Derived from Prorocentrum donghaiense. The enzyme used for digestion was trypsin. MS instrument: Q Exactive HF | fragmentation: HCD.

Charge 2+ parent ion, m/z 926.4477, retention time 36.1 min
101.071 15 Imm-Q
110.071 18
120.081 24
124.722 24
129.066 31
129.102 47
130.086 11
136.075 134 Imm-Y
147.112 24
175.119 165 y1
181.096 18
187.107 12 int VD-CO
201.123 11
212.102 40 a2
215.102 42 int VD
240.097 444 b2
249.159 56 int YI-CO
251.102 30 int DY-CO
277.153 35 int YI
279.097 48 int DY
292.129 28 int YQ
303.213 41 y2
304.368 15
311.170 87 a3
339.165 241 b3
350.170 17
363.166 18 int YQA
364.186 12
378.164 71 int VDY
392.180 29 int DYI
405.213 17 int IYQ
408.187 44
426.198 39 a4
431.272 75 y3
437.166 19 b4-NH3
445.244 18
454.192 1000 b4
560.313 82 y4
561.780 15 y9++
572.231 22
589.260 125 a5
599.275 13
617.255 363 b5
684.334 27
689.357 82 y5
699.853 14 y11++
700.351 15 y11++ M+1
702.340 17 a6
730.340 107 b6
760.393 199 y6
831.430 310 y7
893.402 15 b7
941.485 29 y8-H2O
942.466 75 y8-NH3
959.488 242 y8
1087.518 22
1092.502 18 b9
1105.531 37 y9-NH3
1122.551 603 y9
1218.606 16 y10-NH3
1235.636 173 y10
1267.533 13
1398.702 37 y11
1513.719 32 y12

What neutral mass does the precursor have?
1850.881 Da, the result of (m/z minus 1.00728) times 2.

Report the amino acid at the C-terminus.
Arginine, symbol R.

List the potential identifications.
{"(-17.03)-QQVDYIYQAAEEQKR": "99%"}

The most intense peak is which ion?
The identity of the m/z 454.192 peak is b4: the first 4 residues (QQVD), charge 1+.

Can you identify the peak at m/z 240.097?
m/z 240.097 is assigned as b2, that is, the first 2 residues (QQ), charge 1+.

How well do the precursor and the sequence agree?
From the calculated m/z, 926.4472, an error of +0.5 ppm follows.